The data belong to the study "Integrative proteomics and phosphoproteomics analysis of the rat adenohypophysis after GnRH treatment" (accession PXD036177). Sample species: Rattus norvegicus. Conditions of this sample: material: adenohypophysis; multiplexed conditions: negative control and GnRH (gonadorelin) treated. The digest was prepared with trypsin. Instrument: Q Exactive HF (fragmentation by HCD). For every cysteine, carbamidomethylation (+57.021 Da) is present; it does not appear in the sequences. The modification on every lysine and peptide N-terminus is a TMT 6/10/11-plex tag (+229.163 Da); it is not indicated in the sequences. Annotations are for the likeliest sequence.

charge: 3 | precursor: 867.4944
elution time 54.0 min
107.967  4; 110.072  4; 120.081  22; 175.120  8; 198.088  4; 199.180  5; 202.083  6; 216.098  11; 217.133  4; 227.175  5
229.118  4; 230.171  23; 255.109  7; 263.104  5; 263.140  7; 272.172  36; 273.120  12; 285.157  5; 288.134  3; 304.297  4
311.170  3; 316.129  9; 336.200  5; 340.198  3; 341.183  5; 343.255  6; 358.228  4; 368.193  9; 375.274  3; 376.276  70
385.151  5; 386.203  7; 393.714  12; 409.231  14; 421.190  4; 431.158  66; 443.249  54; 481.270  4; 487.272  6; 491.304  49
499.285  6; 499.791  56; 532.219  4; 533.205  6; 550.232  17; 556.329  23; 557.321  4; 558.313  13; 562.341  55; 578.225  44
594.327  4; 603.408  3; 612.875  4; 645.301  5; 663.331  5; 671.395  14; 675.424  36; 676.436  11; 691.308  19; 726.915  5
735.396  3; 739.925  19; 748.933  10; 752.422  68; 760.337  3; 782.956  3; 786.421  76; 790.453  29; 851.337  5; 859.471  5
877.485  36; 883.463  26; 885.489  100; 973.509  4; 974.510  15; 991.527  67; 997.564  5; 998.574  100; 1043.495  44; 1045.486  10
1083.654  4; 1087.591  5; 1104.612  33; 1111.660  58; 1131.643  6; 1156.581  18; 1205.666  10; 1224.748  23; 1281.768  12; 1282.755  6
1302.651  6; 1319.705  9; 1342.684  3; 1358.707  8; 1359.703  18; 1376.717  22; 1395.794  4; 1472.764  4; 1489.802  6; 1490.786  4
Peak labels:
m/z 198.088: internal NT-H2O
m/z 199.180: internal LL-CO
m/z 202.083: internal NS
m/z 216.098: internal NT
m/z 227.175: internal LL
m/z 229.118: internal ID
m/z 230.171: tag ion
m/z 255.109: internal GNT-H2O
m/z 273.120: internal GNT
m/z 285.157: internal LGN
m/z 358.228: b1
m/z 376.276: y1
m/z 386.203: internal LGNT
m/z 487.272: b2
m/z 491.304: y2
m/z 558.313: b3
m/z 562.341: y3
m/z 594.327: y9-H2O++
m/z 671.395: b4
m/z 675.424: y4
m/z 786.421: b5
m/z 790.453: y5
m/z 859.471: y6-H2O
m/z 877.485: y6
m/z 885.489: b6
m/z 973.509: y7-H2O
m/z 974.510: y7-NH3
m/z 991.527: y7
m/z 998.574: b7
m/z 1087.591: y8-NH3
m/z 1104.612: y8
m/z 1111.660: b8
m/z 1205.666: y9
m/z 1224.748: b9
m/z 1281.768: b10
m/z 1319.705: y10
m/z 1358.707: y11-H2O
m/z 1359.703: y11-NH3
m/z 1376.717: y11
m/z 1489.802: y12
Assignment: QEAIDVLLLGNTLNSDLADK
Posterior probability: 0.99
Formula: C108[13C]8H196N26[15N]2O38
Theoretical neutral mass: 2599.4474 Da
Intensity explained: 56%
Bonds covered: 19 of 19
Source protein: Synaptojanin-1 (Synj1, Q62910)
Organism: Rattus norvegicus
Measured neutral mass: 2599.461 Da
Stretches of unproven order: none